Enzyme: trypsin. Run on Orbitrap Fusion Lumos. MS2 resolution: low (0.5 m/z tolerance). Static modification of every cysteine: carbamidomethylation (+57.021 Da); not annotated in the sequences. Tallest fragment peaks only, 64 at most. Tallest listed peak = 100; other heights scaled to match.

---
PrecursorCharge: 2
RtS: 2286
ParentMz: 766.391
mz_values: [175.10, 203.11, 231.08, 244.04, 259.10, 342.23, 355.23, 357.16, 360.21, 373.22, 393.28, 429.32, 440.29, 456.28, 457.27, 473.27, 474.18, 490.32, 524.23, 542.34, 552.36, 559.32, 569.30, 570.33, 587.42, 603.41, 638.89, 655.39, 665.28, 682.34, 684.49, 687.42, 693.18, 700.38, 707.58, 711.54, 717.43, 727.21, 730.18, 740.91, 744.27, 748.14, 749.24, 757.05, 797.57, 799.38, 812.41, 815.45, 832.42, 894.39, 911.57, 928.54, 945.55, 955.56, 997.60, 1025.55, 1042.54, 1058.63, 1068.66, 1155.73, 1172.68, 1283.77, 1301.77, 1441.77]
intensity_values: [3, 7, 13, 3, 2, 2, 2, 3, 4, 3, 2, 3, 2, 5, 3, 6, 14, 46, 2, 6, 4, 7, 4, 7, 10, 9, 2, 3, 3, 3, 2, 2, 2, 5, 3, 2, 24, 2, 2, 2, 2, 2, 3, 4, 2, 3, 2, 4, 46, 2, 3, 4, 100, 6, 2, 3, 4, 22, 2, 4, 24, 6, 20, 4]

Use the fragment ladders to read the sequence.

Precursor record: m/z 766.391 | charge 2+ | neutral mass 1530.767 Da.

y series, reading in from the C-terminus, initial value water plus a proton (19.018):
y1 175.10: +156.08 = R
y3 393.28: +218.18 = perhaps A + F, or A + M(+15.99), or M + S (order unknown)
y4 490.32: +97.04 = P
y5 603.41: +113.09 = L/I
y6 717.43: +114.02 = N
y7 832.42: +114.99 = D
y8 945.55: +113.13 = L/I
y9 1058.63: +113.08 = L/I
y10 1172.68: +114.05 = N
y11 1301.77: +129.09 = E
End of the y ladder to MH+: 230.00 = perhaps D + D, or E + T, or M + V (order unknown)

The b ladder begins at 1.007 (a proton) and is read from the N-terminus:
b2 231.08: +230.07 = perhaps D + D, or E + T, or M + V (order unknown)
b3 360.21: +129.13 = E
b4 474.18: +113.97 = N
b5 587.42: +113.24 = L/I
b? 1042.54: +455.12 = residues left unassigned

Sequence with mass gaps: [230.07]ENLLDNLP[218.18]R. Leu and Ile weigh the same, so both are written L.

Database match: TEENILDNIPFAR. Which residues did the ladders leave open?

230.07 Da is TE, whose residues add up to 230.090.
218.18 Da is FA, whose residues add up to 218.106.
Peptide mass: 1530.768 Da (calculated).

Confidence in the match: confident, 99%
Assigned peaks: 175.10 y1 | 203.11 a2 | 231.08 b2 | 342.23 b3-H2O | 360.21 b3 | 393.28 y3 | 456.28 b4-H2O | 474.18 b4 | 490.32 y4 | 559.32 a5 | 569.30 b5-H2O | 570.33 b5-NH3 | 587.42 b5 | 603.41 y5 | 682.34 b6-H2O | 717.43 y6 | 832.42 y7 | 911.57 b8-H2O | 928.54 y8-NH3 | 945.55 y8 | 1025.55 b9-NH3 | 1042.54 b9 | 1058.63 y9 | 1155.73 y10-NH3 | 1172.68 y10 | 1283.77 y11-H2O | 1301.77 y11